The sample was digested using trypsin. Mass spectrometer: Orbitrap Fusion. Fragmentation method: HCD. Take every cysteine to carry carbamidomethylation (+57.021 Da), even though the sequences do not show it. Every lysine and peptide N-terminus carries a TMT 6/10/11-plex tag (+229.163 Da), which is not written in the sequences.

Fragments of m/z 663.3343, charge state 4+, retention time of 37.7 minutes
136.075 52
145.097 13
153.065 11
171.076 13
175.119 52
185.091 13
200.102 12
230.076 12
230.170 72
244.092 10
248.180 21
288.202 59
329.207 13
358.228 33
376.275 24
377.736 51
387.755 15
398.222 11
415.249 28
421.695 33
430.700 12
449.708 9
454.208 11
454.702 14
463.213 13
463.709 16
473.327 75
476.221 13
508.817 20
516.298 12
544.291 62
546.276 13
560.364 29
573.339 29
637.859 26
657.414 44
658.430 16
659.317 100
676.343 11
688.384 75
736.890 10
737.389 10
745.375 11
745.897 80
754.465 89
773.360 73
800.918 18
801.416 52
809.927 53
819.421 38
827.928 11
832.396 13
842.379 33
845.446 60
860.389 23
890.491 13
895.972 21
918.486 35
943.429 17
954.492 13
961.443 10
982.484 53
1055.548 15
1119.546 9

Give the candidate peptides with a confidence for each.
QGEDNSTAQDTEELEKEIR [0.99]

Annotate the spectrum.
- 175.119: y1
- 200.102: int. AQ
- 230.076: int. DN
- 230.170: cleaved tag
- 244.092: int. QD
- 288.202: y2
- 358.228: b1
- 387.755: y4++
- 398.222: b2-NH3
- 415.249: b2
- 508.817: y6++
- 516.298: a3
- 544.291: b3
- 573.339: y7++
- 637.859: y8++
- 659.317: b4
- 688.384: y9++
- 736.890: y10-H2O++
- 737.389: y10-NH3++
- 745.897: y10++
- 773.360: b5
- 800.918: y11-H2O++
- 801.416: y11-NH3++
- 809.927: y11++
- 832.396: a6
- 842.379: b6-H2O
- 845.446: y12++
- 860.389: b6
- 895.972: y13++
- 943.429: b7-H2O
- 961.443: b7

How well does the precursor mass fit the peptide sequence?
Calculated m/z: 663.3357; error: -2.0 ppm.

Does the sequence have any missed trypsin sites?
Missed cleavages: 1; C-terminal to K16.